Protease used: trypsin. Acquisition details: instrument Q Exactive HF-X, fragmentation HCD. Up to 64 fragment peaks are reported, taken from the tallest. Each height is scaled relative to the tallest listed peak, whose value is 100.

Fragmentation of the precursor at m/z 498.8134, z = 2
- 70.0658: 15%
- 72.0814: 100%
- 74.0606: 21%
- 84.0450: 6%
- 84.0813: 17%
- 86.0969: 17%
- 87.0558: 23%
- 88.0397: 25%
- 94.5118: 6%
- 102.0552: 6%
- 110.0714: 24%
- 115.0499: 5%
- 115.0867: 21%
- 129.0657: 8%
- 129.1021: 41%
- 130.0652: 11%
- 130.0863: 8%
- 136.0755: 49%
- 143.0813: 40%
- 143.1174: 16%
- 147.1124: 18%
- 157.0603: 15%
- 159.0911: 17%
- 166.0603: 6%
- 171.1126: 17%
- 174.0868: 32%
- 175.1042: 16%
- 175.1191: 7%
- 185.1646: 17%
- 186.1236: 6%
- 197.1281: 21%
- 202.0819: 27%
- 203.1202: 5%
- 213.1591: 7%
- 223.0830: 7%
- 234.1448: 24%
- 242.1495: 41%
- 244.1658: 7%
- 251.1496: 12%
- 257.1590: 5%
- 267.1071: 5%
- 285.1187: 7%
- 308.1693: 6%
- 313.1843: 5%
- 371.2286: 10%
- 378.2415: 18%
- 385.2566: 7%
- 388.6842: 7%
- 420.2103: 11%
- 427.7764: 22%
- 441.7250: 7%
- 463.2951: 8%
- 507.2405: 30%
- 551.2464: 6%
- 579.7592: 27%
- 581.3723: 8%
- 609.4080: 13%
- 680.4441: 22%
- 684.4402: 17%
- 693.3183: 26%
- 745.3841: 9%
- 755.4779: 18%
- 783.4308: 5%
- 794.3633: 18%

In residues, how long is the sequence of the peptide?
11 residues.

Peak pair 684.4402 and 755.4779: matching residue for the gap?
A residue mass of 71.0371, that of alanine (A), matches the observed gap of 71.0377.

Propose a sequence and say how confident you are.
AAVAGKKPVVG, probability 99%

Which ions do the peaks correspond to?
70.0658 [Imm-P] | 72.0814 [Imm-V] | 84.0813 [Imm-K-NH3] | 115.0867 [a2+] | 143.0813 [b2+] | 242.1495 [b3+] | 257.1590 [int. AGK] | 313.1843 [b4+] | 371.2286 [y4+] | 378.2415 [y8++] | 385.2566 [int. AGKK] | 427.7764 [y9++] | 463.2951 [y10++] | 684.4402 [y7+] | 755.4779 [y8+]